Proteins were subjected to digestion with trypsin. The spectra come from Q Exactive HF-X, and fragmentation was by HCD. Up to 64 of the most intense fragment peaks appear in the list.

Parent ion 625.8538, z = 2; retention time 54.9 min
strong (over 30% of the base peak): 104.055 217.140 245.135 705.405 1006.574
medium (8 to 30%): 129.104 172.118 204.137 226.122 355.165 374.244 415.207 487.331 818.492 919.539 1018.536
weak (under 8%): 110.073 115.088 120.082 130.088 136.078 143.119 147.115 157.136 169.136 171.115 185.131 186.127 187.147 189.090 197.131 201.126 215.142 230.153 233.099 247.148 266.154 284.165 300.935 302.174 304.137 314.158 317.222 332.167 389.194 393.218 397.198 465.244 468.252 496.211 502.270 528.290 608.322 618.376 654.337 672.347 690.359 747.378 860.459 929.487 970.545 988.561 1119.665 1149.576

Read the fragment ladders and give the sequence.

Charge 2+ and m/z 625.8538 put the neutral mass of the precursor at 1249.693 Da.

The y ions, taken from the C-terminus, build up from water plus a proton (19.018):
y1 147.115: +128.097 = K
y2 204.137: +57.022 = G
y3 317.222: +113.085 = L/I
y4 374.244: +57.022 = G
y5 487.331: +113.087 = L/I
y6 618.376: +131.045 = M
y7 705.405: +87.029 = S
y8 818.492: +113.087 = L/I
y9 919.539: +101.047 = T
y10 1006.574: +87.035 = S
y11 1119.665: +113.091 = L/I
From the final y ion to the whole peptide (MH+): 131.04 = M

We read the b series from the N-terminus, starting from a proton (1.007):
b2 245.135: +244.128 = a gap that may be F + P, or L/I + M (this step gives no order)
b3 332.167: +87.032 = S

matched_peptide = MLSTISMIGIGK; calculated_mass = 1249.677 Da. The ladders do not distinguish L from I.

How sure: 99%
Fragment ions:
* 217.140 = a2
* 1006.574 = y10
* 104.055 = imm(M)
* 245.135 = b2
* 705.405 = y7
* 374.244 = y4
* 129.104 = y1-H2O
* 818.492 = y8
* 204.137 = y2
* 919.539 = y9
* 487.331 = y5
* 415.207 = b4-H2O
* 332.167 = b3
* 618.376 = y6
* 147.115 = y1
* 284.165 = internal-LST-H2O
* 314.158 = b3-H2O
* 201.126 = internal-LS
* 389.194 = internal-SMIG
* 1119.665 = y11
* 215.142 = internal-TI
* 317.222 = y3
* 186.127 = y2-H2O
* 189.090 = internal-ST
* 988.561 = y10-H2O
* 171.115 = internal-IG
* 187.147 = internal-TI-CO
* 528.290 = b5-H2O
* 143.119 = internal-IG-CO
* 130.088 = y1-NH3
* 197.131 = internal-TI-H2O
* 302.174 = internal-LST